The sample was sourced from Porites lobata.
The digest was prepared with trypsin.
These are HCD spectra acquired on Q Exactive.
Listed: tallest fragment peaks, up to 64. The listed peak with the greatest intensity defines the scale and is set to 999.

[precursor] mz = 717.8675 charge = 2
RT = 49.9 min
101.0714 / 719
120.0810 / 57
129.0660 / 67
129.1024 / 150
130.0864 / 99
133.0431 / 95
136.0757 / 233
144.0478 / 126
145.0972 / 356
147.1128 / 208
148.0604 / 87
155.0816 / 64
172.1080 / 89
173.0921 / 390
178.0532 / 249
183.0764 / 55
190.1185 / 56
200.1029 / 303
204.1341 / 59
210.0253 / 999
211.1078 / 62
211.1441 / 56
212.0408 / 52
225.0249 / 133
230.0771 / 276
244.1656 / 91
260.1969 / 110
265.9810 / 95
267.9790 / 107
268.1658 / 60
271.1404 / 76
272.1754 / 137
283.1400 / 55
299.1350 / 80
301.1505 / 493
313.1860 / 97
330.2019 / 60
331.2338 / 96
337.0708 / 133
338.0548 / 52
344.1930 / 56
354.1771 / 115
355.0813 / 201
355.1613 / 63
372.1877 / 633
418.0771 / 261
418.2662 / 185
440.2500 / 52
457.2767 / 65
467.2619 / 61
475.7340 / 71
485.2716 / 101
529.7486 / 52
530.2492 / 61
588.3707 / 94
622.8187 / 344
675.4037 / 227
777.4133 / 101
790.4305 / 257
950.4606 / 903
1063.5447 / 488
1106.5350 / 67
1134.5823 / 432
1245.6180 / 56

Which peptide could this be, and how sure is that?
TAQAIC[+57.0215]DSGLSALK (prob. 0.99)

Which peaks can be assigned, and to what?
147.1128: y1, 260.1969: y2, 331.2338: y3, 418.2662: y4, 588.3707: y6, 675.4037: y7, 790.4305: y8, 950.4606: y9, 475.7340: y9++, 1063.5447: y10, 1134.5823: y11, 173.0921: b2, 301.1505: b3, 372.1877: b4, 485.2716: b5, 129.1024: y1-H2O, 130.0864: y1-NH3, 1245.6180: y12-NH3, 622.8187: y12-H2O++, 155.0816: b2-H2O, 283.1400: b3-H2O, 354.1771: b4-H2O, 355.1613: b4-NH3, 467.2619: b5-H2O, 145.0972: a2, 344.1930: a4, 457.2767: a5, 172.1080: internal-AQ-CO, 200.1029: internal-AQ, 271.1404: internal-AQA, 313.1860: internal-QAI, 101.0714: immonium Q, 133.0431: immonium C(cam)

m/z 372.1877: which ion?
The m/z 372.1877 peak is b4, meaning the first 4 residues (TAQA), charge 1+.